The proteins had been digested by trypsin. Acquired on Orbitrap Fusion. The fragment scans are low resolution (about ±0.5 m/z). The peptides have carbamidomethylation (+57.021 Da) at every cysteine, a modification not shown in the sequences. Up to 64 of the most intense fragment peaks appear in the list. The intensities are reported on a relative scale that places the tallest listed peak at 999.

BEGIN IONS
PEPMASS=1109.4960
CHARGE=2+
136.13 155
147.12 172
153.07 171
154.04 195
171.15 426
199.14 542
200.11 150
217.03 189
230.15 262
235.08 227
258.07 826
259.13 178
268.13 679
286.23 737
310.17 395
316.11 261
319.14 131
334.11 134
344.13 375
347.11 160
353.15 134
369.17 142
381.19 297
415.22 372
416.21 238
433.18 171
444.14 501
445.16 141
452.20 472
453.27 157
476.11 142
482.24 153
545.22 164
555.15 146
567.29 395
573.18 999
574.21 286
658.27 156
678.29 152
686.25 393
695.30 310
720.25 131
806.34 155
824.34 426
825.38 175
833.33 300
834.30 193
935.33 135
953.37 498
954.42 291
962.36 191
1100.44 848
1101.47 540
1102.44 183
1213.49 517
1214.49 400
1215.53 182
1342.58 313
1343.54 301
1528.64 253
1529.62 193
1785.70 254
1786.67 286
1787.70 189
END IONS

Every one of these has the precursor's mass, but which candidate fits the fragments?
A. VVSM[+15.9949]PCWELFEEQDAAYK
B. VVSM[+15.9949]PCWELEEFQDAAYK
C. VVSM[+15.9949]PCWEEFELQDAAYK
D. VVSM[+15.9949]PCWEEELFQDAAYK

VVSM[+15.9949]PCWELFEEQDAAYK, candidate A. b and y ions matched in the spectrum: 16 for A, 14 for B, 13 for C and 13 for D.

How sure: near certain
Fragment assignments:
136.13  immonium Y
147.12  y1
171.15  a2
199.14  b2
258.07  a3
268.13  b3-H2O
286.23  b3
310.17  y2
381.19  y3
415.22  b4-H2O
433.18  b4
452.20  y4
453.27  y4 13C
567.29  y5
678.29  y6-NH3
695.30  y6
806.34  y7-H2O
824.34  y7
825.38  y7 13C
935.33  y8-H2O
953.37  y8
954.42  y8 13C
1213.49  y10
1214.49  y10 13C
1342.58  y11
1343.54  y11 13C
1528.64  y12
1529.62  y12 13C
1785.70  y14
1786.67  y14 13C